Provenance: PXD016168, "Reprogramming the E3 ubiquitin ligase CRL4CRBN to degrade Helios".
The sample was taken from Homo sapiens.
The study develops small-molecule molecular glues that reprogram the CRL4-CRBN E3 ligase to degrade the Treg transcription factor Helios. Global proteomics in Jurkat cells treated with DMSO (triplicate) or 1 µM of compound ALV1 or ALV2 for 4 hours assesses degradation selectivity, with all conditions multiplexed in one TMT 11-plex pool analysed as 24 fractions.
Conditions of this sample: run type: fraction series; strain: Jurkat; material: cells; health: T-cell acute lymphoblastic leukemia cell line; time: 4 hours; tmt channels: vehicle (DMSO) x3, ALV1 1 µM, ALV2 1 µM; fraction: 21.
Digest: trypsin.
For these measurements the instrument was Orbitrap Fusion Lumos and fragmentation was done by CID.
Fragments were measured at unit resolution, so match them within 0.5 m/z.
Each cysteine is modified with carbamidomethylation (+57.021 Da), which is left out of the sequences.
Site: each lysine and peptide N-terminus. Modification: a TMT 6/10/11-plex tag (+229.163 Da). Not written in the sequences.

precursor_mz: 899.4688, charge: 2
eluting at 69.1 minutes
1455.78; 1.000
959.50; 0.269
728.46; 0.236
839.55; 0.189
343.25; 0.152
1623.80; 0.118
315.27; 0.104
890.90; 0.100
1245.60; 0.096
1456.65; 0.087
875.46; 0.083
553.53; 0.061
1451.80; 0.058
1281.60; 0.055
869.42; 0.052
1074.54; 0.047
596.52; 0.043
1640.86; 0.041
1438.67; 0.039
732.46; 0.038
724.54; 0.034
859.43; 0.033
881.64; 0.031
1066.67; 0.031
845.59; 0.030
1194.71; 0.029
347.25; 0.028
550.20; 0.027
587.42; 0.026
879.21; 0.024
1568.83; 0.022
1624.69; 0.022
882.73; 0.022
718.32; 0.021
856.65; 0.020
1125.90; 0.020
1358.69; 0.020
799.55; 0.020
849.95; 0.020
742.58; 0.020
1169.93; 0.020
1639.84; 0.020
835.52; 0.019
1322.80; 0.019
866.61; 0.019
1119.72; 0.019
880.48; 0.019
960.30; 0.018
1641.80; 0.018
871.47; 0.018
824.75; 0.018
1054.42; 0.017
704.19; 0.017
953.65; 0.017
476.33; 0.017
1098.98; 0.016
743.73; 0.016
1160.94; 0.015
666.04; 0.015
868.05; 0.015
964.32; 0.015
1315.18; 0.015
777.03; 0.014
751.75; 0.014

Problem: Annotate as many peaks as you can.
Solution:
* 347.25 = y3+ +GDR
* 732.46 = y6+ +QQE
* 845.59 = y7+ +I
* 959.50 = y8+ +N
* 1074.54 = y9+ +D
* 1245.60 = y11+ +GN
* 1358.69 = y12+ +L
* 1455.78 = y13+ +P
* 728.46 = y13++
* 343.25 = b1+ +I
* 553.53 = b3+ +PL
* 724.54 = b5+ +GN
* 839.55 = b6+ +D
* 1066.67 = b8+ +NI
* 1194.71 = b9+ +Q
* 1322.80 = b10+ +Q
* 1451.80 = b11+ +E
* 1623.80 = b13+ +GD
* 587.42 = y5-NH3+
* 1438.67 = y13-NH3+
* 315.27 = a1+
* 960.30 = y8+ isotope
* 1456.65 = y13+ isotope
* 1624.69 = b13+ isotope

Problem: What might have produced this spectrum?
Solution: IPLGNDNIQQEGDR 0.99